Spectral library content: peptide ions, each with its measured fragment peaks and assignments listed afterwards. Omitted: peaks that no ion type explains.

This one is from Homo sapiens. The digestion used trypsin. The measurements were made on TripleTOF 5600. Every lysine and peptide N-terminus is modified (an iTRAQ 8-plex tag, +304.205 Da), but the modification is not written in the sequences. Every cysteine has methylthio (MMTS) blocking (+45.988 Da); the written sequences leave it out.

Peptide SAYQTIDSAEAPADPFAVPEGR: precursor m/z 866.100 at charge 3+
136.076, Intensität 10 (Imm-Y);
169.100, Intensität 7 (internal AP);
175.116, Intensität 10 (y1);
199.108, Intensität 6 (internal PE-CO);
201.087, Intensität 7 (internal AE);
215.114, Intensität 5 (y2-NH3);
215.138, Intensität 6 (internal TI);
227.104, Intensität 7 (internal PE);
232.141, Intensität 27 (y2);
245.128, Intensität 12 (internal PF);
284.125, Intensität 33 (internal PAD);
305.213, Intensität 6 (cleaved tag);
392.242, Intensität 14 (b1);
415.238, Intensität 9 (internal PFAV);
428.226, Intensität 6 (y8-NH3++);
440.220, Intensität 5 (y4-H2O);
441.209, Intensität 6 (y4-NH3);
458.237, Intensität 100 (y4);
463.286, Intensität 19 (b2);
557.312, Intensität 13 (y5);
626.353, Intensität 12 (b3);
628.335, Intensität 10 (y6);
754.404, Intensität 31 (b4);
837.448, Intensität 14 (b5-H2O);
855.450, Intensität 20 (b5);
872.466, Intensität 92 (y8);
950.531, Intensität 8 (b6-H2O);
968.555, Intensität 10 (b6);
987.477, Intensität 7 (y9);
1058.541, Intensität 5 (y10);
1083.565, Intensität 10 (b7);
1155.588, Intensität 41 (y11);
1355.681, Intensität 5 (y13);
1370.681, Intensität 6 (b10)
Conf.: confident, 99%

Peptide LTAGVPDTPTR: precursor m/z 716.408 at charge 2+
356.188, Intensität 17 (y3-NH3);
390.307, Intensität 14 (a1);
418.293, Intensität 59 (b1);
474.269, Intensität 100 (y4);
590.373, Intensität 14 (b3);
647.412, Intensität 18 (b4);
686.345, Intensität 14 (y6);
913.479, Intensität 9 (y9);
1014.518, Intensität 63 (y10)
Conf.: confident, 99%